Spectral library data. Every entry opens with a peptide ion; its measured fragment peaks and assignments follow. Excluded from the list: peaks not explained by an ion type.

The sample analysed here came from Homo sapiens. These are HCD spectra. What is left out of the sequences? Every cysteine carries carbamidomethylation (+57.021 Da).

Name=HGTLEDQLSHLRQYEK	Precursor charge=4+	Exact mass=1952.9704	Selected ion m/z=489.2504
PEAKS
mz[101.071]=0.221 <immonium Q>
mz[102.055]=0.651 <immonium E>
mz[110.071]=0.444 <immonium H>
mz[129.102]=0.197 <y1-H2O>
mz[130.086]=0.167 <y1-NH3>
mz[136.075]=0.917 <immonium Y>
mz[147.112]=0.254 <y1>
mz[195.087]=0.337 <b2>
mz[197.128]=0.054 <internal-TL-H2O>
mz[215.139]=0.058 <internal-TL>
mz[225.099]=0.106 <internal-SH>
mz[227.066]=0.104 <internal-ED-H2O>
mz[244.093]=0.107 <internal-DQ>
mz[245.078]=0.071 <internal-ED>
mz[258.146]=0.060 <y2-H2O>
mz[269.635]=0.101 <b5++>
mz[276.157]=0.078 <y2>
mz[278.125]=0.073 <b3-H2O>
mz[296.135]=0.483 <b3>
mz[354.189]=0.066 <y8+++>
mz[381.225]=0.150 <a4>
mz[391.211]=0.117 <b4-H2O>
mz[409.219]=0.905 <b4>
mz[484.998]=0.088 <precursor-NH3++++>
mz[485.253]=0.073 <precursor-NH3++++ 13C>
mz[487.262]=0.275 <y7++>
mz[530.779]=1.000 <y8++>
mz[538.261]=0.450 <b5>
mz[587.322]=0.860 <y9++>
mz[642.837]=0.523 <y10-NH3++>
mz[651.347]=0.243 <y10++>
mz[653.286]=0.313 <b6>
mz[708.863]=0.423 <y11++>
mz[764.870]=0.158 <y12-NH3++>
mz[781.349]=0.229 <b7>
Assignment confidence: confident

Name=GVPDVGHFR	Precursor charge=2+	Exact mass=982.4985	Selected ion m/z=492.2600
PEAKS
mz[110.073]=0.013 <immonium H>
mz[120.082]=0.011 <immonium F>
mz[129.104]=0.225 <a2>
mz[157.099]=0.046 <b2>
mz[175.121]=0.050 <y1>
mz[185.094]=0.084 <internal-PD-CO>
mz[213.089]=0.267 <internal-PD>
mz[308.175]=0.055 <y5++>
mz[312.158]=0.051 <internal-VPD>
mz[322.191]=0.041 <y2>
mz[365.688]=0.043 <y6++>
mz[405.210]=0.048 <y7-H2O++>
mz[414.215]=1.000 <y7++>
mz[459.251]=0.050 <y3>
mz[506.241]=0.017 <internal-PDVGH>
mz[516.273]=0.245 <y4>
mz[598.321]=0.015 <y5-NH3>
mz[615.343]=0.367 <y5>
mz[712.359]=0.045 <y6-H2O>
mz[730.369]=0.271 <y6>
mz[827.423]=0.284 <y7>
Assignment confidence: confident

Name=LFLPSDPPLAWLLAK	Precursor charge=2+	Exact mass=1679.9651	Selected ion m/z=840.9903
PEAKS
mz[120.080]=0.218 <immonium F>
mz[129.102]=0.084 <y1-H2O>
mz[130.086]=0.038 <y1-NH3>
mz[147.113]=0.124 <y1>
mz[157.097]=0.093 <internal-PS-CO>
mz[159.091]=0.033 <immonium W>
mz[183.149]=0.068 <internal-LP-CO>
mz[185.092]=0.099 <internal-PS>
mz[200.138]=0.036 <y2-H2O>
mz[211.144]=0.067 <internal-LP>
mz[213.087]=0.033 <internal-DP>
mz[218.149]=0.109 <y2>
mz[233.164]=0.812 <a2>
mz[261.159]=0.878 <b2>
mz[282.108]=0.127 <internal-PSD-H2O>
mz[282.180]=0.033 <internal-PLA>
mz[298.175]=0.020 <internal-LPS>
mz[300.118]=0.385 <internal-PSD>
mz[300.170]=0.036 <internal-WL>
mz[308.196]=0.086 <internal-PPL>
mz[331.234]=0.078 <y3>
mz[371.208]=0.036 <internal-LAW>
mz[374.242]=0.027 <b3>
mz[379.233]=0.117 <internal-PPLA>
mz[397.171]=0.044 <internal-PSDP>
mz[413.204]=0.070 <internal-LPSD>
mz[444.317]=0.089 <y4>
mz[456.288]=0.039 <y8++>
mz[504.814]=0.316 <y9++>
mz[565.311]=0.097 <internal-PPLAW>
mz[581.344]=0.037 <internal-PLAWL>
mz[607.310]=0.065 <internal-PSDPPL>
mz[630.396]=0.146 <y5>
mz[645.367]=0.025 <y12-H2O++>
mz[654.371]=0.106 <y12++>
mz[678.398]=0.202 <internal-PPLAWL>
mz[694.428]=0.043 <internal-PLAWLL>
mz[701.433]=0.073 <y6>
mz[814.522]=0.032 <y7>
mz[911.570]=0.229 <y8>
mz[1008.621]=1.000 <y9>
mz[1123.648]=0.121 <y10>
mz[1210.680]=0.178 <y11>
mz[1307.731]=0.245 <y12>
Assignment confidence: confident

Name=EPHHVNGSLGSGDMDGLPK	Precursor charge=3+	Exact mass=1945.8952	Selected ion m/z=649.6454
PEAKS
mz[110.073]=0.063 <immonium H>
mz[129.103]=0.157 <y1-H2O>
mz[145.062]=0.055 <internal-GS>
mz[147.114]=0.061 <y1>
mz[226.156]=0.145 <y2-H2O>
mz[244.167]=0.840 <y2>
mz[258.147]=0.039 <internal-GSL>
mz[275.126]=0.038 <internal-HH>
mz[317.113]=0.052 <internal-GSGD>
mz[346.152]=0.044 <b3-H2O>
mz[348.663]=0.079 <b6-H2O++>
mz[377.179]=0.249 <b7-H2O++>
mz[414.273]=0.212 <y4>
mz[420.692]=0.331 <b8-H2O++>
mz[429.701]=0.202 <b8++>
mz[477.236]=0.078 <b9-H2O++>
mz[479.720]=0.065 <y10-H2O++>
mz[483.211]=0.144 <b4-H2O>
mz[501.226]=0.047 <b4>
mz[505.746]=0.040 <b10-H2O++>
mz[529.301]=0.093 <y5>
mz[582.285]=0.176 <b5-H2O>
mz[635.290]=0.049 <b13-H2O++>
mz[660.346]=0.206 <y6>
mz[753.346]=0.090 <b7-H2O>
mz[775.363]=0.190 <y7>
mz[832.389]=0.421 <y8>
mz[840.380]=0.392 <b8-H2O>
mz[858.393]=0.169 <b8>
mz[919.429]=0.378 <y9>
mz[953.466]=0.077 <b9-H2O>
mz[958.430]=0.062 <y10-H2O>
mz[976.445]=1.000 <y10>
mz[1089.526]=0.060 <y11>
Assignment confidence: confident